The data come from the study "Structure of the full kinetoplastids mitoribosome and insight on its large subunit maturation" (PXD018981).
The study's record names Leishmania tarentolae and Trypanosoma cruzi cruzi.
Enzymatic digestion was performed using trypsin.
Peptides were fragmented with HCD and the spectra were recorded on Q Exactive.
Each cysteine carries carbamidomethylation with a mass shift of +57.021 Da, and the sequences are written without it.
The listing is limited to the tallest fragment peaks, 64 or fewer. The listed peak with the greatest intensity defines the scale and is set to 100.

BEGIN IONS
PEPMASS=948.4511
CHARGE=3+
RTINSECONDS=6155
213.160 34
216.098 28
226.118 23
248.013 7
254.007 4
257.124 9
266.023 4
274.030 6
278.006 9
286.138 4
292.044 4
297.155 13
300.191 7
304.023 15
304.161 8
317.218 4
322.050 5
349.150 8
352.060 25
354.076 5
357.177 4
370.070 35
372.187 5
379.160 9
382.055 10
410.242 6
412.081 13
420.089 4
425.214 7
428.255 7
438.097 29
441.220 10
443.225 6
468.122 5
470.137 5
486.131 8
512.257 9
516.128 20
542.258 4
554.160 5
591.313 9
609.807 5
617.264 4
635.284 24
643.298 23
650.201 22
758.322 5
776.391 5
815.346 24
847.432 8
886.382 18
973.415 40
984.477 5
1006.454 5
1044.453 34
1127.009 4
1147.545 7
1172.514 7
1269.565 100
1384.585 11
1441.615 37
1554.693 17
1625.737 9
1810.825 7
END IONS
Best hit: LVSQYGQASVNAALGDPQASAGDMAHER (prob. 99%)
Chemical formula: C118H187N37O43S | Error: +0.4 ppm | Share of listed intensity explained: 65% | Bond coverage: 21 of 27 | From protein: Uncharacterized protein (LtaPh_2916800, A0A640KLS8) | Organism: Leishmania tarentolae
Assigned peaks: {"b2": 213.16, "int SQ": 216.10, "int PQ": 226.12, "int GQA": 257.12, "int LGD": 286.14, "int PQA": 297.16, "b3": 300.19, "y2": 304.16, "int QYG": 349.15, "int ALGD": 357.18, "int ASVN": 372.19, "int SQY": 379.16, "b4-H2O": 410.24, "y3": 441.22, "y4": 512.26, "b5": 591.31, "y12^2+": 635.28, "y5": 643.30, "y6": 758.32, "b7": 776.39, "y7": 815.35, "b8": 847.43, "y8": 886.38, "y9": 973.42, "y10": 1044.45, "y23^2+": 1127.01, "y11": 1172.51, "y12": 1269.57, "y13": 1384.59, "y14": 1441.62, "y15": 1554.69, "y16": 1625.74, "y18": 1810.83}